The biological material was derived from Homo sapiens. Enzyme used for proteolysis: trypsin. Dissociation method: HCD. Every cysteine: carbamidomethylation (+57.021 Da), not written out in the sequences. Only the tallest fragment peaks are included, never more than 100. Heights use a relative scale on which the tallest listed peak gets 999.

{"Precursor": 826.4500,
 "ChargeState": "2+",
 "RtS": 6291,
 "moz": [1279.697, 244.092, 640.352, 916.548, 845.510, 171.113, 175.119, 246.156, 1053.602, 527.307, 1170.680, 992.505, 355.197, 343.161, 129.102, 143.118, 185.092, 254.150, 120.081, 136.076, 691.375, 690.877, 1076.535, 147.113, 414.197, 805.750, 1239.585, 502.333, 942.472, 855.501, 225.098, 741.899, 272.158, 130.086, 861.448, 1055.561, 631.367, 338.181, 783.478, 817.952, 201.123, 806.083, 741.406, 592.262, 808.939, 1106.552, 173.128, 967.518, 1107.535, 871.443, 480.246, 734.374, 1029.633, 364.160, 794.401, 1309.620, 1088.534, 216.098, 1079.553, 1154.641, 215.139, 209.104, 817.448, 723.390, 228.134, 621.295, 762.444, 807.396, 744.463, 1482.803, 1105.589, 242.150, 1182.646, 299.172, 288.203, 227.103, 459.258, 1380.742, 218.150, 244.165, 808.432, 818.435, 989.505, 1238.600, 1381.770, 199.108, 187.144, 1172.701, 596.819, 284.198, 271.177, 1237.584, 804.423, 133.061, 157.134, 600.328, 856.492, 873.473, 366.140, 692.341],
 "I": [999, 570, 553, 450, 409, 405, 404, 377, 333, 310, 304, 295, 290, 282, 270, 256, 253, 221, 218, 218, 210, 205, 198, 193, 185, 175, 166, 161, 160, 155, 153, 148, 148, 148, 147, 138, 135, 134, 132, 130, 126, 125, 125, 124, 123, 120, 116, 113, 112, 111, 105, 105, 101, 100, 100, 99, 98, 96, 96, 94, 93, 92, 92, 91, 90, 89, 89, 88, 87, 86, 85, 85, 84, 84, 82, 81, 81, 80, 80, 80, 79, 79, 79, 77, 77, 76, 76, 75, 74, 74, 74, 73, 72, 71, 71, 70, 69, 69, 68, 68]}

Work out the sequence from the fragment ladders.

Neutral precursor mass: 1650.885 Da, from m/z 826.4500 at charge 2+.

Stepping through the y ions from the C-terminus, beginning from water plus a proton (19.018):
y1 175.119: +156.101 = R
y2 288.203: +113.084 = L/I
y4 502.333: +214.130 = maybe L/I + T; order not shown
y5 631.367: +129.034 = E
y6 744.463: +113.096 = L/I
y7 845.510: +101.047 = T
y8 916.548: +71.038 = A
y9 1053.602: +137.054 = H
y10 1182.646: +129.044 = E
y11 1279.697: +97.051 = P
y12 1380.742: +101.045 = T
The gap from the last y ion to the whole peptide (MH+) is 271.15, which corresponds to a stretch of undetermined residues

b ladder (N-terminus first), start = proton (1.007):
b2 171.113: +170.106 = maybe A + V, or G + L/I; order not shown
b3 272.158: +101.045 = T
b ion 807.396: +535.238 = a stretch of undetermined residues

From these steps alone: {170.106}TTPEHATLE{214.130}LR. Mass does not tell L from I, so L stands for either.

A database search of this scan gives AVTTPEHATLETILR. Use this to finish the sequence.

AV weighs 170.106, for the gap of 170.106.
TI weighs 214.132, for the gap of 214.130.
Calculated mass 1650.894 Da; observed 1650.885 Da.

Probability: 99%
Fragment matches: {"1279.697": "y11", "640.352": "y11 2+", "916.548": "y8", "845.510": "y7", "171.113": "b2", "175.119": "y1", "1053.602": "y9", "527.307": "y9 2+", "355.197": "b4-H2O", "143.118": "a2", "254.150": "b3-H2O", "691.375": "y12 2+ isotope", "690.877": "y12 2+", "502.333": "y4", "272.158": "b3", "631.367": "y5", "817.952": "precursor-NH3 2+", "741.406": "y13 2+", "364.160": "int. PEH", "817.448": "precursor-H2O 2+", "807.396": "b8", "744.463": "y6", "1182.646": "y10", "288.203": "y2", "1380.742": "y12", "244.165": "a3", "271.177": "y2-NH3"}